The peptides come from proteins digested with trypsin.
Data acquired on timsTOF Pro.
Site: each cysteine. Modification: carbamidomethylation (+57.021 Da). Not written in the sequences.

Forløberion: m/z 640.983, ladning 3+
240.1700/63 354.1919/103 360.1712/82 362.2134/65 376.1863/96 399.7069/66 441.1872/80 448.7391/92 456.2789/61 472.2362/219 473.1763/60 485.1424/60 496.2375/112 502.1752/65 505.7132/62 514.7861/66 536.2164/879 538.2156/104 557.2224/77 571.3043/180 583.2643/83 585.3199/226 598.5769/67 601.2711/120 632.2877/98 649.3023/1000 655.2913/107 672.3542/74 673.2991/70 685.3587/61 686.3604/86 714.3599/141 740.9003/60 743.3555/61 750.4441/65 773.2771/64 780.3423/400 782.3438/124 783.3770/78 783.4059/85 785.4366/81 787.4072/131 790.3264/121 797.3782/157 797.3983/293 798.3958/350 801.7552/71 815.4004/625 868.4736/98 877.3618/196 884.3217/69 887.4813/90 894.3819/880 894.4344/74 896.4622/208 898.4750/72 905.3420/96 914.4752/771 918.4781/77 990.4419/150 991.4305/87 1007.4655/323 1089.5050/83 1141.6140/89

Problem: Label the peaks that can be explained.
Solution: y3 +NSR at 376.1863, y4 +C at 536.2164, y5 +L at 649.3023, y6 +M at 780.3423, y7 +N at 894.3819, y8 +I at 1007.4655, b4 at 472.2362, b5 +I at 585.3199, b6 +E at 714.3599, b7 +T at 815.4004, b8 +V at 914.4752, b10++ +IN at 571.3043, y7-NH3 at 877.3618, y8-NH3 at 990.4419, y9-NH3 at 1089.5050, b7-H2O at 797.3983, b8-H2O at 896.4622, b8-H2O++ at 448.7391, a7 at 787.4072

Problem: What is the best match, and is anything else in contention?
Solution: KIDDIETVINMLCNSR
Est. probability: 99%

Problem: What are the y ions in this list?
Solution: y3, y4, y5, y6, y7 and y8.

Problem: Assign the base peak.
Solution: m/z 649.3023 represents y5, namely the last 5 residues (LCNSR), charge 1+.

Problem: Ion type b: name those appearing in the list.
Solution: b4, b5, b6, b7, b8 and b10.